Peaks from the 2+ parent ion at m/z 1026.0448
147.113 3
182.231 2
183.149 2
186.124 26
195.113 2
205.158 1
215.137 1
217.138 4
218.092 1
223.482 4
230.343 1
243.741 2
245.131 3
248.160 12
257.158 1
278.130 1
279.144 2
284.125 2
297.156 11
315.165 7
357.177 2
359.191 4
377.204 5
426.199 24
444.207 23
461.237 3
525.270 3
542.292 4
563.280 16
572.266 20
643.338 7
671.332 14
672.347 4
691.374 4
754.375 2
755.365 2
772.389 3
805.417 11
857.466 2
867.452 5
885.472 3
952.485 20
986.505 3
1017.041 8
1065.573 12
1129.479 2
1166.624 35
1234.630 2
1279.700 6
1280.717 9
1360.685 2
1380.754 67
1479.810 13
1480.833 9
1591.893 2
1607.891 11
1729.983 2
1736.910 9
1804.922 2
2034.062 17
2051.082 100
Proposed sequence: (ac)-SGKEQVTITLFNKWETK
Posterior probability: 85%
Runners-up: SGK(ac)EQVTITLFNKWETK (prob. 10%)
Theoretical neutral mass: 2050.0735 Da
Bonds covered: 14 of 16
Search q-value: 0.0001
Source protein: Small ribosomal subunit protein uS7 (rps7, A0A060HG35)
Residues whose order the peaks leave open: S1-K3
Assignments under the best match: 2051.082: precursor; 1380.754: y11; 1166.624: y9; 186.124: internal GK; 426.199: b4-H2O; 444.207: b4; 572.266: b5; 952.485: y7; 563.280: y4; 671.332: b6; 1479.810: y12; 248.160: y2; 1065.573: y8; 1607.891: y13; 805.417: y6; 297.156: b3-H2O; 1736.910: y14; 1017.041: precursor-H2O++; 643.338: a6; 315.165: b3; 1279.700: y10; 867.452: b8-H2O; 377.204: y3; 691.374: y5; 672.347: b12-NH3++; 359.191: y3-H2O; 147.113: y1; 772.389: b7; 986.505: b9; 885.472: b8; 357.177: internal EQV; 754.375: b7-H2O; 857.466: a8; 1360.685: b12; 755.365: b7-NH3; 215.137: internal TI

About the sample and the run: The sample was prepared from Nitrososphaera viennensis EN76. Sample details: strain: EN76; material: cells; treatment: copper limitation (TETA chelator); time: 13 days; extract: TRIzol protein extract. Proteolytic enzyme: trypsin. MS used: Q Exactive Plus. The software merged each recognised isotope cluster into one peak at charge 1.